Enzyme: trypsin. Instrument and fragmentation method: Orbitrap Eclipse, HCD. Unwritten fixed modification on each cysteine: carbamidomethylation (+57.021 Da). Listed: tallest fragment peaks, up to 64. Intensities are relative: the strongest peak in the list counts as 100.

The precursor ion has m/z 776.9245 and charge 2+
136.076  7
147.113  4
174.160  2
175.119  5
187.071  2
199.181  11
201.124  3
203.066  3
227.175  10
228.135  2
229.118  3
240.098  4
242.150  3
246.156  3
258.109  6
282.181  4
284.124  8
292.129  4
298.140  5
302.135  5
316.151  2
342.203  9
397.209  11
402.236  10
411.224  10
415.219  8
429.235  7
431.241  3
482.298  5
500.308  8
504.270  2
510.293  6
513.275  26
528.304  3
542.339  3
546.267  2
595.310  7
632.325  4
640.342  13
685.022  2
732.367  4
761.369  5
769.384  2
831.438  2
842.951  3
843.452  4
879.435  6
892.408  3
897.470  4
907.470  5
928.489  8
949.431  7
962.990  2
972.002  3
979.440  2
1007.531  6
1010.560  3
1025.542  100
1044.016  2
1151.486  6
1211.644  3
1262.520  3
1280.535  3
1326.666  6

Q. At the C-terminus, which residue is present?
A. K, lysine.

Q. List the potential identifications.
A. LLDSVPPTAIDHFK, secure, 99%

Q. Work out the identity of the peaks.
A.
mz,ion
147.113,y_1
199.181,a_2
201.124,LD-CO internal
203.066,DS internal
227.175,b_2
229.118,LD internal
284.124,DSV-H2O internal
298.140,LDS-H2O internal
302.135,DSV internal
316.151,LDS internal
342.203,b_3
411.224,b_4-H2O
415.219,LDSV internal
429.235,b_4
431.241,y_3
500.308,a_5
504.270,y_9-H2O^2
510.293,b_5-H2O
513.275,y_9^2
528.304,b_5
546.267,y_4
595.310,PPTAID internal
831.438,y_7
928.489,y_8
1007.531,y_9-H2O
1025.542,y_9
1211.644,y_11
1326.666,y_12
Probably mixed in: AGEQQEMTSLELLKEPPGAGNK, 3+, precursor 776.39. Ions: b_3 258.109, y_7 640.342, y_8 769.384, y_10 1010.560